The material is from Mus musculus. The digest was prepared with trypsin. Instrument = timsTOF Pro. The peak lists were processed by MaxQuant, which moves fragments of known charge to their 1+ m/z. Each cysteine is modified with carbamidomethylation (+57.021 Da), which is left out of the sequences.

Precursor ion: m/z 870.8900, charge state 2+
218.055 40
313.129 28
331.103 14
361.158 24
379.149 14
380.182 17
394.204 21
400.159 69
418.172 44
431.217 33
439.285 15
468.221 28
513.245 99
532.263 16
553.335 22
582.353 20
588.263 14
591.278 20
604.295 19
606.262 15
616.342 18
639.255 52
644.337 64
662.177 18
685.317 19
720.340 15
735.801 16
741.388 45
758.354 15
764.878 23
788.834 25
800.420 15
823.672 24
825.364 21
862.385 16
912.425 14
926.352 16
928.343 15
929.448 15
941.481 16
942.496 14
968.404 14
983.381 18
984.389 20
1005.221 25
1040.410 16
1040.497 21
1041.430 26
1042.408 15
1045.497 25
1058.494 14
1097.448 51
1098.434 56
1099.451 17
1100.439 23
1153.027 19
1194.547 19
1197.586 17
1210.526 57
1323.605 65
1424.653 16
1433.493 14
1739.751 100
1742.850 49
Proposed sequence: GCVTIIGGGDTATCCAK (confidence 99%)
Chemical formula: C68H117N21O26S3; Measured neutral mass: 1739.765 Da; Specificity: one end was not made by the enzyme
Matched peaks:
218.055 40 b(2)
313.129 28 ?
331.103 14 ?
361.158 24 y(3)-NH3
379.149 14 ?
380.182 17 ?
394.204 21 ?
400.159 69 b(4)-H2O
418.172 44 b(4)
431.217 33 ?
439.285 15 ?
468.221 28 ?
513.245 99 b(5)-H2O
532.263 16 ?
553.335 22 ?
582.353 20 ?
588.263 14 ?
591.278 20 ?
604.295 19 ?
606.262 15 ?
616.342 18 a(6)
639.255 52 y(5)
644.337 64 b(6)
662.177 18 ?
685.317 19 ?
720.340 15 ?
735.801 16 ?
741.388 45 ?
758.354 15 ?
764.878 23 ?
788.834 25 ?
800.420 15 ?
823.672 24 ?
825.364 21 ?
862.385 16 precursor-NH3++
912.425 14 b(10)-H2O
926.352 16 ?
928.343 15 ?
929.448 15 ?
941.481 16 ?
942.496 14 ?
968.404 14 ?
983.381 18 y(9)
984.389 20 y(9) M+1
1005.221 25 ?
1040.410 16 y(10)
1040.497 21 ?
1041.430 26 ?
1042.408 15 ?
1045.497 25 ?
1058.494 14 ?
1097.448 51 y(11)
1098.434 56 ?
1099.451 17 ?
1100.439 23 ?
1153.027 19 ?
1194.547 19 ?
1197.586 17 ?
1210.526 57 y(12)
1323.605 65 y(13)
1424.653 16 y(14)
1433.493 14 ?
1739.751 100 ?
1742.850 49 ?